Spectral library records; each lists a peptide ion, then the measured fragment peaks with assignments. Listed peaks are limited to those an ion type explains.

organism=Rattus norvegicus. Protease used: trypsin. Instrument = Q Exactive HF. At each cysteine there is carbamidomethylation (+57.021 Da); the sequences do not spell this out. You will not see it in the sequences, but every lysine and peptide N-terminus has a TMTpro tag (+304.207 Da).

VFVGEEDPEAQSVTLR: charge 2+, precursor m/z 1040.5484
175.12	6	y1
227.10	1	int. PE
305.21	7	whole tag
376.29	9	a1
389.25	1	y3
404.28	22	b1
426.20	1	int. PEAQ
523.36	2	a2
551.35	14	b2
575.35	2	y5
622.43	3	a3
650.42	10	b3
703.41	2	y6
707.44	2	b4
774.45	10	y7
836.48	4	b5
965.53	3	b6
982.53	2	y9-H2O
983.52	4	y9-NH3
1000.54	100	y9
1080.55	26	b7
1097.56	1	y10-H2O
1115.57	5	y10
1244.61	5	y11
1306.65	2	b9
1373.66	2	y12
1377.69	1	b10
1430.68	16	y13
1529.74	8	y14
1676.81	18	y15
1775.88	2	b14-NH3
2080.09	84	precursor
Assignment confidence: 99%

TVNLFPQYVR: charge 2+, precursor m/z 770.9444
120.08	3	Imm-F
136.08	2	Imm-Y
175.12	4	y1
305.21	2	whole tag
406.26	3	b1
420.22	1	y3-NH3
505.33	2	b2
645.34	3	y5-NH3
662.36	4	y5
732.46	6	b4
809.43	2	y6
851.53	1	a5
879.53	9	b5
1036.56	4	y8
1135.63	4	y9
1540.88	100	precursor
Assignment confidence: 99%